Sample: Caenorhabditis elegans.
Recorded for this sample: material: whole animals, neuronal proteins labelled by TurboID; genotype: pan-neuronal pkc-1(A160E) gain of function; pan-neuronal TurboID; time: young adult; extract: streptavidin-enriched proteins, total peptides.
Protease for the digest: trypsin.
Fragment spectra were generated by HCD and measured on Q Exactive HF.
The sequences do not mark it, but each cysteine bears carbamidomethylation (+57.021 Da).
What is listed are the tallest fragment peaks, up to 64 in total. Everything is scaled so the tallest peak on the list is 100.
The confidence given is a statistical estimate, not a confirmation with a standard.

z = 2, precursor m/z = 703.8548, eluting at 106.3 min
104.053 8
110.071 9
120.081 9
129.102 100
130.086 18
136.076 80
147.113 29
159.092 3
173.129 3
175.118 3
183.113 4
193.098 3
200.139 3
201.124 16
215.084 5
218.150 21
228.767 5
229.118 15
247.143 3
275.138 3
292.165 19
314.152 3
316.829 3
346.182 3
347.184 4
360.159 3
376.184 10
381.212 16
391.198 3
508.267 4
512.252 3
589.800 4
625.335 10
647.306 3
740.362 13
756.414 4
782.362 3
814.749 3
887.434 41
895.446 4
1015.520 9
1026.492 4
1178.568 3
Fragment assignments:
147.113 → y1 +K
218.150 → y2 +A
381.212 → y3 +Y
512.252 → y4 +M
625.335 → y5 +L
740.362 → y6 +D
887.434 → y7 +F
1015.520 → y8 +K
508.267 → y8++
1178.568 → y9 +Y
589.800 → y9++
647.306 → y10++ +D
229.118 → b2 +LD
782.362 → b6
895.446 → b7 +L
1026.492 → b8 +M
129.102 → y1-H2O
130.086 → y1-NH3
200.139 → y2-H2O
201.124 → a2
292.165 → YK internal
360.159 → DLM internal
376.184 → FDL internal
391.198 → KFD internal
104.053 → imm(M)
120.081 → imm(F)
136.076 → imm(Y)
Proposed peptide: LDYKFDLMYAK
Conf.: near certain
Mods: none
Chemical formula: C67H99N13O18S
Monoisotopic mass: 1405.6952 Da
Precursor error: -0.1 ppm
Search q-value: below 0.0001
Measured neutral mass: 1405.695 Da
Residues the ladder does not order: none